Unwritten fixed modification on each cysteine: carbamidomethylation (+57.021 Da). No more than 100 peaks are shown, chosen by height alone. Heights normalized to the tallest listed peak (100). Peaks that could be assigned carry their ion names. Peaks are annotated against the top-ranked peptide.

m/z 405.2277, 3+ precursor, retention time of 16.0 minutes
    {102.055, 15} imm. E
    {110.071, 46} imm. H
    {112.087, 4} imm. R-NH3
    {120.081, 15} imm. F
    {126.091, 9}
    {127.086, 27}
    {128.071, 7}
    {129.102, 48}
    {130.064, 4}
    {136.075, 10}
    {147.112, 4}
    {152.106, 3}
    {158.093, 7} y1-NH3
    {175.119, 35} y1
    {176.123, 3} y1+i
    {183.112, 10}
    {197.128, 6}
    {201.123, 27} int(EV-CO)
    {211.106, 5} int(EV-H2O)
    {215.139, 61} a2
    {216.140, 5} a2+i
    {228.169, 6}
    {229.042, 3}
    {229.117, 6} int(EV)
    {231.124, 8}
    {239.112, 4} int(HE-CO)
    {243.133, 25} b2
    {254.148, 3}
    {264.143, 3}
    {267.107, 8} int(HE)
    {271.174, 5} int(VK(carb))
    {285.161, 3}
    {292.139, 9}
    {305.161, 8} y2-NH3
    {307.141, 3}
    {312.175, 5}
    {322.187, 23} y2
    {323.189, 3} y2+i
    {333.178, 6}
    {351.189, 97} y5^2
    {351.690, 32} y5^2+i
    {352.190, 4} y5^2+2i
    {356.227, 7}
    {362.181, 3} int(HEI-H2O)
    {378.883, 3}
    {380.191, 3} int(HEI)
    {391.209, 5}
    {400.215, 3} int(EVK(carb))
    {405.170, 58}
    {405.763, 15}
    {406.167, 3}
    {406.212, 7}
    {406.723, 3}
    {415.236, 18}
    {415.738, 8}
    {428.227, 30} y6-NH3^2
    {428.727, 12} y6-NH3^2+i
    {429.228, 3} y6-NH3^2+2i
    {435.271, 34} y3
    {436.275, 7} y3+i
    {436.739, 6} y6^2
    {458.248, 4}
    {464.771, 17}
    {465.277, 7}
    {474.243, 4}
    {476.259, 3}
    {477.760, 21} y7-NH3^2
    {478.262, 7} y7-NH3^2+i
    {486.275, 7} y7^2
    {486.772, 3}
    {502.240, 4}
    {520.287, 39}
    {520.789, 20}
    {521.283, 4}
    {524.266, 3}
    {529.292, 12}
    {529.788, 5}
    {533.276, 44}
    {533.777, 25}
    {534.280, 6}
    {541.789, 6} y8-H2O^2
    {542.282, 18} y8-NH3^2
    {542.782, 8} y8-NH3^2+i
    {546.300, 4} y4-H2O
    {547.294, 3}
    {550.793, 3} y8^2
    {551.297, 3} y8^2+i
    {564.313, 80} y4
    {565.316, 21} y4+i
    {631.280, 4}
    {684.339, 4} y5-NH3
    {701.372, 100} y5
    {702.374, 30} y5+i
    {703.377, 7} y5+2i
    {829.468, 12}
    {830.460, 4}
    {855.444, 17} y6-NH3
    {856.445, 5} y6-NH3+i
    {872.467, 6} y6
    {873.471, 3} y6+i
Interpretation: LEVK(carb)HEIFR (90%)
From protein: 3-hydroxybutyryl-coA dehydrogenase (SCO5385, Q9K4C6); Organism: Streptomyces coelicolor; Neutral mass: 1212.661 Da; Order not shown by the fragments: none

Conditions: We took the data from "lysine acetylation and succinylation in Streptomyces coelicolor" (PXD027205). Species: Streptomyces coelicolor. The study maps lysine acetylation and succinylation in Streptomyces coelicolor and tests how deleting the sirtuin-type deacylases CobB1 and CobB2 changes them. Wild type was profiled for the acetylome, and wild type, ∆SccobB1 and ∆SccobB2 were quantified in three biological replicates after antibody enrichment of acetylated or succinylated peptides. Sample conditions: strain: M145; material: mycelium cells; medium: TSB with 50 mM glucose; time: log phase, 2 days. The proteins underwent trypsin digestion. MS instrument: Q Exactive HF-X | fragmentation: HCD.